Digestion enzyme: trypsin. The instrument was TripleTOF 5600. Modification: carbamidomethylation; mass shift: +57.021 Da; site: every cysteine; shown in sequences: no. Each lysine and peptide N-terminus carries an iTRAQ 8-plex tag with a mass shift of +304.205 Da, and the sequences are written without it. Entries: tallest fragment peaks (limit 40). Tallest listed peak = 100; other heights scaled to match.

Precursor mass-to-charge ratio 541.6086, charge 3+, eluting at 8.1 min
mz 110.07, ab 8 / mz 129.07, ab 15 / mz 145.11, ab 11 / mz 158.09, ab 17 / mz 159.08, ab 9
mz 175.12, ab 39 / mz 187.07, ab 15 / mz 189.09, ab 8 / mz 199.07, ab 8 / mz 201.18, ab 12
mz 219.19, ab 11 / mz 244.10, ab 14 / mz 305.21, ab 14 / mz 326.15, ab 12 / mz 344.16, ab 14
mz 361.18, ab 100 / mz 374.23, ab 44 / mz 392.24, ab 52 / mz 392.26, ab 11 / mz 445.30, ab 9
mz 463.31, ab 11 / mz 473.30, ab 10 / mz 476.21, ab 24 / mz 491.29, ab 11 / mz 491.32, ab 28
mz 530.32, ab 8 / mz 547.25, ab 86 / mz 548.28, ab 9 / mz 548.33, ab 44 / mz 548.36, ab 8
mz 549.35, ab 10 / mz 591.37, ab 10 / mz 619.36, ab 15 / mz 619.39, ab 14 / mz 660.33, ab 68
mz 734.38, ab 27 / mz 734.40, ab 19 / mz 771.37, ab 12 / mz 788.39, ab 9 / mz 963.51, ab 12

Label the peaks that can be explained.
y1 +R 175.12
y3 +GE 361.18
y4 +D 476.21
y5 +A 547.25
y6 +I 660.33
y7 +Q 788.39
b1 +S 392.24
b2 +V 491.32
b3 +G 548.33
b4 +A 619.36
b5 +D 734.40
b7 +TQ 963.51
y1-NH3 158.09
y3-NH3 344.16
y7-NH3 771.37
b2-H2O 473.30
b3-H2O 530.32
a2 463.31
int. GA 129.07
int. AD-CO 159.08
int. AD 187.07
int. GAD 244.10
tag ion 305.21

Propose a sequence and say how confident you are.
SVGADTQIADGER
How sure: 0.99
Other candidates: n/a